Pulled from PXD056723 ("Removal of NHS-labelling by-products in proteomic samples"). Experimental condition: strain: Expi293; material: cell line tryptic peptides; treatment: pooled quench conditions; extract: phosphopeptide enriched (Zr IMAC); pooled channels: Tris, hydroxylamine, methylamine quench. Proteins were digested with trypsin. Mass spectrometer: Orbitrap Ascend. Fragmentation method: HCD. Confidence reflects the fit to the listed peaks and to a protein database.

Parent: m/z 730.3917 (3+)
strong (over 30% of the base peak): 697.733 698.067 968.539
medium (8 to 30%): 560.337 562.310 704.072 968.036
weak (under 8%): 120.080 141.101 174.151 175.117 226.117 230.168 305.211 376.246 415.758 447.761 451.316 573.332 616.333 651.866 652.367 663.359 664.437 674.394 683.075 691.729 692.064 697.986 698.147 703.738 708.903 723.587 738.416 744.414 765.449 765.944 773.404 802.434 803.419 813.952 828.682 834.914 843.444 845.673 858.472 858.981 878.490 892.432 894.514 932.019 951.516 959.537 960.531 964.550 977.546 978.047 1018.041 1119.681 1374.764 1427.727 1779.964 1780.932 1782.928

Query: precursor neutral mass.
It is 2188.153 Da, since (m/z − 1.00728) × 3 gives that value.

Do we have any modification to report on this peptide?
Yes, it carries a TMTpro tag on the N-terminus, phosphorylation on S5 and a TMTpro tag on K13.

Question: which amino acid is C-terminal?
R, that is, arginine.

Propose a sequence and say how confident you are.
  (tmtpro)-AADIS(ph)LDNLVEGK(tmtpro)R (confident)

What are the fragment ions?
precursor-H3PO4 3+ M+1 = 698.067, precursor-H3PO4 3+ = 697.733, y7 2+ = 560.337, b3 = 562.310, y11-H3PO4 2+ M+1 = 765.944, y1 = 175.117, y13-H3PO4 2+ M+1 = 858.981, y11-H3PO4 2+ = 765.449, b5-H3PO4 = 744.414, b1 = 376.246, y13-H3PO4 2+ = 858.472, y9 2+ = 674.394, y10-H3PO4 2+ = 708.903, whole tag = 305.211, y3 = 664.437

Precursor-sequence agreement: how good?
The error is -9.9 ppm relative to the theoretical m/z of 730.3989.

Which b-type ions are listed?
b1 and b3.

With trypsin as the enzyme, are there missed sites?
Count: 1. Location: after K13.